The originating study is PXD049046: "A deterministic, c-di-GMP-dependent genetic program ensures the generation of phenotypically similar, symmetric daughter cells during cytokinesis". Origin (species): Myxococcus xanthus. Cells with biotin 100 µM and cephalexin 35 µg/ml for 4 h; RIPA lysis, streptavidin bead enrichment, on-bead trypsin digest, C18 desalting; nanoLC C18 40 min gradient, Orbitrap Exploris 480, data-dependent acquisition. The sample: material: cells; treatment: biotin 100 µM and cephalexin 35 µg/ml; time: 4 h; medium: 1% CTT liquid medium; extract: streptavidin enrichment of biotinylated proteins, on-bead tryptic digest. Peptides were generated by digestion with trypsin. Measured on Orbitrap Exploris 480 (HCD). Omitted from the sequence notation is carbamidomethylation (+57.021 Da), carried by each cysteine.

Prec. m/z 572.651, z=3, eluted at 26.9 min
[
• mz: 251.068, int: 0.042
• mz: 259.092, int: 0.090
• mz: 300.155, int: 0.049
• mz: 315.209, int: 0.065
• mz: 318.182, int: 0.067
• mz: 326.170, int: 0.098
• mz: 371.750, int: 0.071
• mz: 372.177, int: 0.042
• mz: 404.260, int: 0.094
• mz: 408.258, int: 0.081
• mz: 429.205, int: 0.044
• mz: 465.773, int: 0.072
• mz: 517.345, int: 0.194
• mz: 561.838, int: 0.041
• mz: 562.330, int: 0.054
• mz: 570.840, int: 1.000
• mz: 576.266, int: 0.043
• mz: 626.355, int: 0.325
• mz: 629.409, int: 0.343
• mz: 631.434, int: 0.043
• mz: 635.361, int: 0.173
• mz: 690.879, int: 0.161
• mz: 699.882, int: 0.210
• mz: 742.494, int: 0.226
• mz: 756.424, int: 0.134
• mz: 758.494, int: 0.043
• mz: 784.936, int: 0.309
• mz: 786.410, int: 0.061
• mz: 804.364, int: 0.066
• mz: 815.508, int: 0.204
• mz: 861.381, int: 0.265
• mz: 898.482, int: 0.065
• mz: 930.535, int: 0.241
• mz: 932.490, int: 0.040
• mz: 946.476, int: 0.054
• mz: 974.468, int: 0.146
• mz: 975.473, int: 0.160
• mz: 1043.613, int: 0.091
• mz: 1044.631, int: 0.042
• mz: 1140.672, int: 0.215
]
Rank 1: FGLEEPLDGQILTKR
Confidence: 99%
Modifications: none | Explained intensity: 71% | Backbone bonds with an ion: 11 of 14 | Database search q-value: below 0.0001 | Residues whose order the peaks leave open: Q10-I11, T13-R15
What each peak is:
404.260	y3
517.345	y4
758.494	y6
815.508	y7
408.258	y7++
930.535	y8
465.773	y8++
1043.613	y9
1140.672	y10
570.840	y10++
635.361	y11++
699.882	y12++
756.424	y13++
784.936	y14++
318.182	b3
576.266	b5
786.410	b7
561.838	y10-H2O++
562.330	y10-NH3++
626.355	y11-H2O++
690.879	y12-H2O++
259.092	internal-EE
300.155	internal-GLE
326.170	internal-PLD
372.177	internal-LEE
Likely also present: ERFNAGEGIIGGVLKR/3 at m/z 572.66, with y6 629.409, y7 742.494, b7 804.364, b8 861.381, b9 974.468